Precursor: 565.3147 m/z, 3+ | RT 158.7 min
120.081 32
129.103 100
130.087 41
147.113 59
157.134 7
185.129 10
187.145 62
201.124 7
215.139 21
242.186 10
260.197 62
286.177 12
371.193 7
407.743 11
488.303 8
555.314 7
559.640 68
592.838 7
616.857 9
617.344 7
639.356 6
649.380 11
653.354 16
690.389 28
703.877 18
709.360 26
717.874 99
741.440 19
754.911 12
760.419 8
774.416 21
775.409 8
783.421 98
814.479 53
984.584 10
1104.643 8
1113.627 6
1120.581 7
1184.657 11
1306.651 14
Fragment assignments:
129.103	y(1)-H2O
717.874	b(12) 2+
783.421	y(13) 2+
559.640	p-NH3 3+
260.197	y(2)
147.113	y(1)
130.087	y(1)-NH3
120.081	imm(F)
690.389	y(11) 2+
709.360	b(12)-NH3 2+
774.416	b(13) 2+
653.354	b(11) 2+
754.911	y(12) 2+
242.186	y(2)-H2O
616.857	y(10) 2+
1104.643	y(9)
488.303	y(8) 2+
Best match: KGEFQEVLRAFELK
Probability correct: 99%
Modifications: none; Bonds covered: 9 of 13; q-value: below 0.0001; Species: Mus musculus; Residues whose order the peaks leave open: V7-F11
Probable co-eluting peptide: TIAIIAEGIPEALTRK, 3+, precursor 566.01. Ions: b(2) 215.139, b(3) 286.177, y(7) 814.479, y(9) 984.584, y(10) 1113.627

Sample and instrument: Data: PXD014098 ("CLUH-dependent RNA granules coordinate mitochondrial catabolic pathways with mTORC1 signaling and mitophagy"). Sample: Mus musculus. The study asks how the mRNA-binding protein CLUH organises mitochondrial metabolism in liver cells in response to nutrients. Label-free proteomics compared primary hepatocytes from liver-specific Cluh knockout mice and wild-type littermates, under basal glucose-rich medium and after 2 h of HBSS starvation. Conditions of this sample: material: primary hepatocytes; genotype: liver-specific Cluh knockout. Protein cleavage by trypsin. How were the spectra acquired? On Q Exactive, using HCD.